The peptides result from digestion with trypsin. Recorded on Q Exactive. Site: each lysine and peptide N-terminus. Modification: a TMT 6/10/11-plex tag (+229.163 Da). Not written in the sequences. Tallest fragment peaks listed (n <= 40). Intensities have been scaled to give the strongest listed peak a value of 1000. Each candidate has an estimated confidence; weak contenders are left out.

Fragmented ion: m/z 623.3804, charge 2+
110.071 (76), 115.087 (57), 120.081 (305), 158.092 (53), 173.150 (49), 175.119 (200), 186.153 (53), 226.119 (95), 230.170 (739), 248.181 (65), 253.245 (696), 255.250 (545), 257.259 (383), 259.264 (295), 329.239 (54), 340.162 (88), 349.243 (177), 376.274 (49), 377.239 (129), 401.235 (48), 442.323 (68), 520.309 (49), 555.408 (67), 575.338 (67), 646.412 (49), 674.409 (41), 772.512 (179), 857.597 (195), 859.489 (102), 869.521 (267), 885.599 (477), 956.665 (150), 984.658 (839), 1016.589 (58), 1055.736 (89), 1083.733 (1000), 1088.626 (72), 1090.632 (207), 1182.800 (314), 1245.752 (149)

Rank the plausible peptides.
FPTVQGIVR
Est. probability: 99%

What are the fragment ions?
230.170: whole tag
120.081: immonium F
869.521: y8
175.119: y1
349.243: a1
1245.752: parent
377.239: b1
859.489: b6
575.338: b3
158.092: y1-NH3
646.412: a4
674.409: b4

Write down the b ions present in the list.
b1, b3, b4 and b6.

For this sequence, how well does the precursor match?
Calculated m/z 623.3795 implies an error of +1.5 ppm.

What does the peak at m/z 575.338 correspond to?
It is b3 at m/z 575.338: the first 3 residues (FPT), charge 1+.